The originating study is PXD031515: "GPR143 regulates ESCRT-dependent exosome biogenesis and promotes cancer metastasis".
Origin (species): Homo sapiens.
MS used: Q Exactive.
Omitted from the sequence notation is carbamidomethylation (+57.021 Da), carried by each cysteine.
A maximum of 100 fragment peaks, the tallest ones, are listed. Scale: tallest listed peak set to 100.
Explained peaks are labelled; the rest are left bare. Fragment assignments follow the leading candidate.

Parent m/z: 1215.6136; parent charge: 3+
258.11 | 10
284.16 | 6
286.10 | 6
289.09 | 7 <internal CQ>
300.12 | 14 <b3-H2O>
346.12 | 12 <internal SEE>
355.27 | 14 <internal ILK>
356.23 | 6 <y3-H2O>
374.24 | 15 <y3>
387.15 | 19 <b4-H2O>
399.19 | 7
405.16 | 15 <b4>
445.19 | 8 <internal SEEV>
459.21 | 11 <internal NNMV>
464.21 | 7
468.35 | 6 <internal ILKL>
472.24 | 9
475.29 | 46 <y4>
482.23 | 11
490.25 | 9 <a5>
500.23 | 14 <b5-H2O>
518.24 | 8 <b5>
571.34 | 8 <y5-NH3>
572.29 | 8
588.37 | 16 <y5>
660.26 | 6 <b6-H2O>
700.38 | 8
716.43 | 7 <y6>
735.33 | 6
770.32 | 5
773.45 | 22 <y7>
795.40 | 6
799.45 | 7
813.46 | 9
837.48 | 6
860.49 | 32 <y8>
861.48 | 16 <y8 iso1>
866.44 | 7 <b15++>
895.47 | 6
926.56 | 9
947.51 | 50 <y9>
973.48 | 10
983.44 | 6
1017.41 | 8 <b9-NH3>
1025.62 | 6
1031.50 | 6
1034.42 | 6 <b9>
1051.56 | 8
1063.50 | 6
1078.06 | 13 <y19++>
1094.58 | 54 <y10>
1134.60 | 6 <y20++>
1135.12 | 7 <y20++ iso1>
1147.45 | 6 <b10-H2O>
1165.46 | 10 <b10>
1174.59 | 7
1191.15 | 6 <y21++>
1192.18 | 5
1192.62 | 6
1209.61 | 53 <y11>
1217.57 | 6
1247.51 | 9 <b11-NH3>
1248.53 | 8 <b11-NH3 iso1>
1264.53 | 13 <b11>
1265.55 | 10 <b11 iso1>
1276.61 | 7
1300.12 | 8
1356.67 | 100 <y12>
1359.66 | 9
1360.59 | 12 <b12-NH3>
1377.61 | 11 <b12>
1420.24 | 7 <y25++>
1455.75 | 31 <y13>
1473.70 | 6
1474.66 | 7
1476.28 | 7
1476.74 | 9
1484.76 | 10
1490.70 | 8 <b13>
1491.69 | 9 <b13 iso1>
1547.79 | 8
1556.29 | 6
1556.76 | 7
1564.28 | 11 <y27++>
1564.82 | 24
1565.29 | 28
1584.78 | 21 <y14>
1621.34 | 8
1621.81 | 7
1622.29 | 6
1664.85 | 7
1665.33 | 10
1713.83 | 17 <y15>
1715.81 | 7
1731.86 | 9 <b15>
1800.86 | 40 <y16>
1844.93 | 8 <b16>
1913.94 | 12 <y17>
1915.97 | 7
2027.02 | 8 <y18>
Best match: TSESLCQNNMVILKLLSEEVFDFSSGQITQVK (confidence 99%)
Monoisotopic mass: 3643.8114 Da; Mass error: +2.1 ppm; Intensity explained: 70%; Bonds covered: 24 of 31; Protein: Exportin-1 (XPO1, O14980); Location: 159-190; Species: Homo sapiens; Precursor neutral mass: 3643.819 Da; Stretches of unproven order: T1-S4, C6-Q7, Q30-K32